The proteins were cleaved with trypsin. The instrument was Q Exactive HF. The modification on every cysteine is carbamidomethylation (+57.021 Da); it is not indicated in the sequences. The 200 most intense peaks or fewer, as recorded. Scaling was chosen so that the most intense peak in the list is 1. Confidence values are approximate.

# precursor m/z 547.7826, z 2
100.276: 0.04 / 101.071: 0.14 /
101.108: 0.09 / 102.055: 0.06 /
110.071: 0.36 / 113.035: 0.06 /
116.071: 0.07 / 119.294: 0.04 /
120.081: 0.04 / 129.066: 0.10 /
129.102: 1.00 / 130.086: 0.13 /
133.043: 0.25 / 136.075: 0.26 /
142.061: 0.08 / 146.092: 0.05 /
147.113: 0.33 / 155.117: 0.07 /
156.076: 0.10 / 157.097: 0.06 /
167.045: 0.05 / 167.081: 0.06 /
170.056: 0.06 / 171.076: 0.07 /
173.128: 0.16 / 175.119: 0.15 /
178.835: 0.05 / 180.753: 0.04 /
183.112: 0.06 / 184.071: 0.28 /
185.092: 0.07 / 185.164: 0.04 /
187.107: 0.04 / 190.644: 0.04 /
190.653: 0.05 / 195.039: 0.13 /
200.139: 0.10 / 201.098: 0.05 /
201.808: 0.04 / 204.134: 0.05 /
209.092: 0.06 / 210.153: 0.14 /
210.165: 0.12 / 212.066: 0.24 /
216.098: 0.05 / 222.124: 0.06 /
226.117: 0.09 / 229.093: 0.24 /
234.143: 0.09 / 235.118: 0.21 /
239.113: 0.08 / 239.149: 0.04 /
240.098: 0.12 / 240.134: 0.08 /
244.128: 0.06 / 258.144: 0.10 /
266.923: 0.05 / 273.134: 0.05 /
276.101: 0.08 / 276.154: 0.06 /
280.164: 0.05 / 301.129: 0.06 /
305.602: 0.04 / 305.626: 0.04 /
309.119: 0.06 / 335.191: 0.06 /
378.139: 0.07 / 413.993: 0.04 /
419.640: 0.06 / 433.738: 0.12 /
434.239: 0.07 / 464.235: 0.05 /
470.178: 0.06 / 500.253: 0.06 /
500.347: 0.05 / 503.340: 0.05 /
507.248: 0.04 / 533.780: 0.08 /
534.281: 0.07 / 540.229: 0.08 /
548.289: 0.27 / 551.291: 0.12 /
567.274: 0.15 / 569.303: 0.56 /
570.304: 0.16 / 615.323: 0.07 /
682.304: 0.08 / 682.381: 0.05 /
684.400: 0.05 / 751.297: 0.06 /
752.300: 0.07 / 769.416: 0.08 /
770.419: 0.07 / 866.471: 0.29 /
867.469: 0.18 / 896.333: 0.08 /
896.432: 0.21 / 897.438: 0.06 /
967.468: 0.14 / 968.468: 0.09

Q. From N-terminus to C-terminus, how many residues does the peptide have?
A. It contains 10 residues.

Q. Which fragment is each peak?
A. 101.108 (imm(K)), 110.071 (imm(H)), 129.102 (y1-H2O), 130.086 (y1-NH3), 147.113 (y1), 201.098 (a2), 212.066 (b2-NH3), 229.093 (b2), 234.143 (y2), 276.154 (y5-H2O^2), 309.119 (b3-NH3), 335.191 (y3), 433.738 (y8^2), 434.239 (y8^2 13C), 551.291 (y5-H2O), 569.303 (y5), 570.304 (y5 13C), 682.381 (y6), 769.416 (y7), 770.419 (y7 13C), 866.471 (y8), 867.469 (y8 13C)

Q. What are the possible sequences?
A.
* NNPSIPHTSK, 99%

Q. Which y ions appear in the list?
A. y1, y2, y3, y5, y6, y7 and y8.

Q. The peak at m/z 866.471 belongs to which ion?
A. m/z 866.471 is y8: the last 8 residues (PSIPHTSK), charge 1+.

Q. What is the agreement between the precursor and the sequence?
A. The calculated value is m/z 547.7831, and the resulting error is -0.9 ppm.

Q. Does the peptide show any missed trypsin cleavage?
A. It has none.